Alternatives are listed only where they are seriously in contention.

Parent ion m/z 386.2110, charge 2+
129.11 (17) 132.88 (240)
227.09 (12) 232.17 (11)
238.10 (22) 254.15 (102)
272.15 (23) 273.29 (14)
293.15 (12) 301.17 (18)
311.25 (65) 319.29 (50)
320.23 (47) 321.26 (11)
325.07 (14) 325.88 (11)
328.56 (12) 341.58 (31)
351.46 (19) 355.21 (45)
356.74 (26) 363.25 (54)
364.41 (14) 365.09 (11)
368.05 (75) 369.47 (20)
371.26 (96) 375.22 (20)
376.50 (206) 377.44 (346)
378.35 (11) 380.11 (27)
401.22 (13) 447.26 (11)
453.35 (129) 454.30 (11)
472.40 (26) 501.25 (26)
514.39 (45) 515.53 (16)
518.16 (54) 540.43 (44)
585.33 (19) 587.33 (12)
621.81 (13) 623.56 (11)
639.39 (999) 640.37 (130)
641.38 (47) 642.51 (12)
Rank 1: RPAQSVN, probability 0.98
Modified residues: none; Elemental formula: C31H54N12O11; Calculated mass: 770.4035 Da; Bond coverage: 4 of 6; Source protein: THO complex subunit 4 (ALYREF, Q86V81); Taxon: Homo sapiens; Residues the ladder does not order: R1-P2, A3-Q4
Ions assigned:
  132.88 y1
  319.29 y3
  518.16 y5
  254.15 b2
  453.35 b4
  540.43 b5
  639.39 b6
  501.25 y5-17
  377.44 parent-18^2
  454.30 b4 iso1
  640.37 b6 iso1

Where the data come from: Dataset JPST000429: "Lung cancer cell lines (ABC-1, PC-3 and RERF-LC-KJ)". The sample comes from Homo sapiens. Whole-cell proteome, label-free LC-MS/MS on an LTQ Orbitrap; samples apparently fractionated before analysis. Experimental condition: strain: ABC-1; material: cells; health: lung adenocarcinoma. Proteins were proteolysed with trypsin. Which instrument and fragmentation? LTQ Orbitrap and CID. Low-resolution MS/MS; allow 0.5 m/z on fragment masses.